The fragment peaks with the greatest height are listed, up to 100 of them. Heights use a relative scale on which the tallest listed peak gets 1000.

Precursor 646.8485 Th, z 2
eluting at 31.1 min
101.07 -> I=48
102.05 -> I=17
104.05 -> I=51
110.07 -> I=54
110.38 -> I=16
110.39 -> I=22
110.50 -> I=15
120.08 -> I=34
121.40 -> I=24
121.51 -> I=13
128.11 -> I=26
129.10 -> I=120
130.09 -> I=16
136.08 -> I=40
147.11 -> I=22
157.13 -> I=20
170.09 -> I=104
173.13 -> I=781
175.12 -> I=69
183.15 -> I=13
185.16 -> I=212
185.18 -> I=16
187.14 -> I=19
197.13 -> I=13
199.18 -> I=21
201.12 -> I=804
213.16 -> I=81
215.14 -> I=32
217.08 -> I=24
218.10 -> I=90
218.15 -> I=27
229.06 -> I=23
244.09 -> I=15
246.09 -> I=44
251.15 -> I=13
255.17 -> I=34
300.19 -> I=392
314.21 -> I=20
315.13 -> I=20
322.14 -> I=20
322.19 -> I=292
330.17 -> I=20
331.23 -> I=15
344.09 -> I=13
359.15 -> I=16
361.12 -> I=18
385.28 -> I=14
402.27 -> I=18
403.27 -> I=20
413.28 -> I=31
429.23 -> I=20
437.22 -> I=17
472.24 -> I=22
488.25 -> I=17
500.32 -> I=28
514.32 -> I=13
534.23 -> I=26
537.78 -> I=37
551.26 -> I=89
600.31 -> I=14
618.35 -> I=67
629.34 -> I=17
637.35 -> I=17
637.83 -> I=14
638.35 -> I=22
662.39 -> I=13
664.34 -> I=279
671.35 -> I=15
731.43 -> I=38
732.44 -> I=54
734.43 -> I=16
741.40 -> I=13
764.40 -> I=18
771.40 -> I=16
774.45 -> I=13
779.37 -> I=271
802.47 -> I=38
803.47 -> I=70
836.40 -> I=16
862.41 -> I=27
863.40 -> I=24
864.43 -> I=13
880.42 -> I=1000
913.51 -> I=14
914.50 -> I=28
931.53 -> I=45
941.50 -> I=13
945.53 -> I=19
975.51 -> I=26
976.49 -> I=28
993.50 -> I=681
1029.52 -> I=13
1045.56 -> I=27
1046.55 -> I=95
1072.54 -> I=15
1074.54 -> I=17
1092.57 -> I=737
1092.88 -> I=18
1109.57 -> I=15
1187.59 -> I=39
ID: TVVITDINDFR
P(correct): 0.99
Mods: none; Chemical formula: C57H93N15O19; Precursor mass error: +4.0 ppm; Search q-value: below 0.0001; Neutral mass: 1291.682 Da; Residues whose order the peaks leave open: T1-V2
Marked peaks:
y7: 880.42
b2: 201.12
a2: 173.13
y9: 1092.57
y8: 993.50
b3: 300.19
y2: 322.19
y5: 664.34
y6: 779.37
internal-VI-CO: 185.16
y4: 551.26
internal-VI: 213.16
y1: 175.12
y9-H2O^2: 537.78
immonium F: 120.08
internal-IT: 215.14
b4: 413.28
y7-H2O: 862.41
y4-NH3: 534.23
internal-TD: 217.08
internal-VITD: 429.23
internal-ITD: 330.17
internal-VIT: 314.21
internal-IT-CO: 187.14
y8-H2O^2: 488.25
y3: 437.22
a4: 385.28
internal-IT-H2O: 197.13

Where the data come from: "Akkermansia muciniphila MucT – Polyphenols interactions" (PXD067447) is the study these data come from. The sample is from Akkermansia muciniphila ATCC BAA-835. Recorded for this sample: strain: MucT (ATCC BAA-835); material: cells; medium: basal medium; treatment: vehicle control; time: 12 h. Proteolysis: trypsin. Peptides were fragmented with HCD and the spectra were recorded on Orbitrap Exploris 480.